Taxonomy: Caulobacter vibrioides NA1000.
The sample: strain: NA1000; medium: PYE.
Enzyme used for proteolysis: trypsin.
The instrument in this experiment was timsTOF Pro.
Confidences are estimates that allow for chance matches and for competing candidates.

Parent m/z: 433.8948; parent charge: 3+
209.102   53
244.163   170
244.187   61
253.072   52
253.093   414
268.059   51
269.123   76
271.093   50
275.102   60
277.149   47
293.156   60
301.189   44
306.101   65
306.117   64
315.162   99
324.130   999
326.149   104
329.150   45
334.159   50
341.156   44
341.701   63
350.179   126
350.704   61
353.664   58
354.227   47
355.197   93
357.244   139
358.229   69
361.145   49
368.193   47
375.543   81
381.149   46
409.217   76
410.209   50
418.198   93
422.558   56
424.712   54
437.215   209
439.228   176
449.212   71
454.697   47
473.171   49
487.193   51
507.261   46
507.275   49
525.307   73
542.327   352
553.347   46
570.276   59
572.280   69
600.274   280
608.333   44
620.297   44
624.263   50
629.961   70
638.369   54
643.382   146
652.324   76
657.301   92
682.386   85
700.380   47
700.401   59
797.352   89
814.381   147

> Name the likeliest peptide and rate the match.
DHALYGTGQLPK
Assignment confidence: confident, 99%
Competing matches: none in contention

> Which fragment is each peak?
y(2) at 244.163, y(3) at 357.244, y(5) at 542.327, y(6) at 643.382, y(7) at 700.401, y(7) 2+ at 350.704, b(2) at 253.093, b(3) at 324.130, b(4) at 437.215, b(5) at 600.274, b(6) at 657.301, b(6) 2+ at 329.150, y(5)-NH3 at 525.307, y(7)-H2O at 682.386, y(7)-H2O 2+ at 341.701, b(3)-H2O at 306.117, b(8)-H2O at 797.352, a(4) at 409.217, a(5) at 572.280, internal HA at 209.102

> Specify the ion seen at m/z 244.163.
The peak at m/z 244.163 belongs to y(2), i.e. the last 2 residues (PK), charge 1+.